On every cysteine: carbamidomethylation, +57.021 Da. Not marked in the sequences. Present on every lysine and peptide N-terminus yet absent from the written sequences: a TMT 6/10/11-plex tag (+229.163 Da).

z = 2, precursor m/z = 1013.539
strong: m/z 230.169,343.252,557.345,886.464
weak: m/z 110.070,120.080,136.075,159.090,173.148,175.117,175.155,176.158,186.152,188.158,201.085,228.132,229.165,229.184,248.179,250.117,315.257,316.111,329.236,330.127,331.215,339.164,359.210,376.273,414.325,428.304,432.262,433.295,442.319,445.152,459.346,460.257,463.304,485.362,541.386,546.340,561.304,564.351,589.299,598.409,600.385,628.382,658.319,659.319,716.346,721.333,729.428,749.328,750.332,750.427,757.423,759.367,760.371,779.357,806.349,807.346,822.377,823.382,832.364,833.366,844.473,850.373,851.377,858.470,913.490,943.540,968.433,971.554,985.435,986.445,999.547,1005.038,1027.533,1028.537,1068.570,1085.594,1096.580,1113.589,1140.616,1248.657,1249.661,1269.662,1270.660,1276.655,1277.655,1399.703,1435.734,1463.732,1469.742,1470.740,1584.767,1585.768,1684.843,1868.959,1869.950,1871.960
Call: LVDAEELNYWTSK
ID confidence: 99%
Chemical formula: C87[13C]8H146N18[15N]2O28
Calculated monoisotopic mass: 2025.0825 Da
Matched intensity: 66%
Backbone bonds with an ion: 12 of 12
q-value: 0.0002
Neutral mass: 2025.063 Da
Order not shown by the fragments: none
Assigned peaks: 376.273 (y1), 463.304 (y2), 564.351 (y3), 750.427 (y4), 913.490 (y5), 1027.533 (y6), 1140.616 (y7), 1269.662 (y8), 1469.742 (y10), 1584.767 (y11), 343.252 (b1), 442.319 (b2), 557.345 (b3), 628.382 (b4), 757.423 (b5), 886.464 (b6), 999.547 (b7), 1113.589 (b8), 1276.655 (b9), 546.340 (y3-H2O), 315.257 (a1), 414.325 (a2), 600.385 (a4), 729.428 (a5), 858.470 (a6), 971.554 (a7), 1085.594 (a8), 1248.657 (a9), 201.085 (int(AE)), 228.132 (int(LN)), 316.111 (int(DAE)), 330.127 (int(AEE)), 445.152 (int(DAEE)), 136.075 (Imm-Y), 159.090 (Imm-W), 230.169 (whole tag), 1028.537 (y6 iso1), 1249.661 (a9 iso1), 1585.768 (y11 iso1)

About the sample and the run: enzyme=trypsin. Acquired with HCD fragmentation.